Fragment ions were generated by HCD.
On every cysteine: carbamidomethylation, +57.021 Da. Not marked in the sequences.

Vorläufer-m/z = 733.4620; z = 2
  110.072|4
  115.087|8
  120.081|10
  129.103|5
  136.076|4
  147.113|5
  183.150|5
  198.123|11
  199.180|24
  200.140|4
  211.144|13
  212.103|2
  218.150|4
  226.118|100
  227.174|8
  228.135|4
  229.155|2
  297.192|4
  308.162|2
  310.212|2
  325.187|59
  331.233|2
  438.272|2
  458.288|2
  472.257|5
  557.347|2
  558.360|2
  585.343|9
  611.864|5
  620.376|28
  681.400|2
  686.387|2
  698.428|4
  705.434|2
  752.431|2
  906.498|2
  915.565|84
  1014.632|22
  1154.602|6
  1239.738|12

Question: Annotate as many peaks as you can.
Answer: y1+ +K 147.113, y2+ +A 218.150, y3+ +L 331.233, y5+ +NI 558.360, y6+ +F 705.434, y8+ +PL 915.565, y8++ 458.288, y9+ +V 1014.632, y11+ +PQ 1239.738, y11++ 620.376, b2+ +II 227.174, y1-H2O+ 129.103, y2-H2O+ 200.140, y11-NH3++ 611.864, a2+ 199.180, internal IP-CO 183.150, internal PQ-CO 198.123, internal IP 211.144, internal PQ 226.118, internal QV 228.135, internal VPL 310.212, internal PQV 325.187, internal IPQV 438.272, internal PLFN 472.257, internal PLFNI 585.343, Imm-F 120.081

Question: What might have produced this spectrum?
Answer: IIPQVPLFNILAK
Certainty: 99%

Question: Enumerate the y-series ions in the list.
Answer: y1, y2, y3, y5, y6, y8, y9 and y11.

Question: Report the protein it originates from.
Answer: Ubiquitin carboxyl-terminal hydrolase 39 (USP39, Q53GS9), residues 409 to 421.

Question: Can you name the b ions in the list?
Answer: b2.